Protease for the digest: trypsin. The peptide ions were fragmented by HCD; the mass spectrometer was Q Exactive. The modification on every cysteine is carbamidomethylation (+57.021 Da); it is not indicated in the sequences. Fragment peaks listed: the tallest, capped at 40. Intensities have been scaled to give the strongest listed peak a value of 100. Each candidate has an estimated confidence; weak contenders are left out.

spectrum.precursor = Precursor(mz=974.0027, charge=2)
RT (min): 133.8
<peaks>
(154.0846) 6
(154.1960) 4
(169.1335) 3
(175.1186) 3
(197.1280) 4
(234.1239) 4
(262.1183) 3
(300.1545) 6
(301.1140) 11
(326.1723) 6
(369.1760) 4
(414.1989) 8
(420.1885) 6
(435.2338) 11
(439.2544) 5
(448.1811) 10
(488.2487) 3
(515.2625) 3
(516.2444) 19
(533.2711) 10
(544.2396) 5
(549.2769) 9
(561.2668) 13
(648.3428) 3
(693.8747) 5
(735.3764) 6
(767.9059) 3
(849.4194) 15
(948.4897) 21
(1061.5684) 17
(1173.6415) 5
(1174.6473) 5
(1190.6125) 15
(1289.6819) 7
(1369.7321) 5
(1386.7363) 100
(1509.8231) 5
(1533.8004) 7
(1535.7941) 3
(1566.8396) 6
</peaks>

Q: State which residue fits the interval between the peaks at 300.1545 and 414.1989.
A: The gap equals 114.0444 and corresponds to asparagine (N), which has a residue mass of 114.0429.

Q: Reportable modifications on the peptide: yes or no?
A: Nope.

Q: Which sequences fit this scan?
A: IGENFPVEIVNSVNPYR (confident)

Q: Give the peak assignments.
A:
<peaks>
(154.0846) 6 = unknown
(154.1960) 4 = unknown
(169.1335) 3 = int(PV-CO)
(175.1186) 3 = y1
(197.1280) 4 = int(PV)
(234.1239) 4 = int(NF-CO)
(262.1183) 3 = int(NF)
(300.1545) 6 = b3
(301.1140) 11 = int(GEN)
(326.1723) 6 = int(PVE)
(369.1760) 4 = unknown
(414.1989) 8 = b4
(420.1885) 6 = unknown
(435.2338) 11 = y3
(439.2544) 5 = int(PVEI)
(448.1811) 10 = int(GENF)
(488.2487) 3 = unknown
(515.2625) 3 = unknown
(516.2444) 19 = unknown
(533.2711) 10 = a5
(544.2396) 5 = b5-NH3
(549.2769) 9 = y4
(561.2668) 13 = b5
(648.3428) 3 = y5
(693.8747) 5 = y12++
(735.3764) 6 = y6
(767.9059) 3 = unknown
(849.4194) 15 = y7
(948.4897) 21 = y8
(1061.5684) 17 = y9
(1173.6415) 5 = unknown
(1174.6473) 5 = unknown
(1190.6125) 15 = y10
(1289.6819) 7 = y11
(1369.7321) 5 = unknown
(1386.7363) 100 = y12
(1509.8231) 5 = unknown
(1533.8004) 7 = y13
(1535.7941) 3 = unknown
(1566.8396) 6 = unknown
</peaks>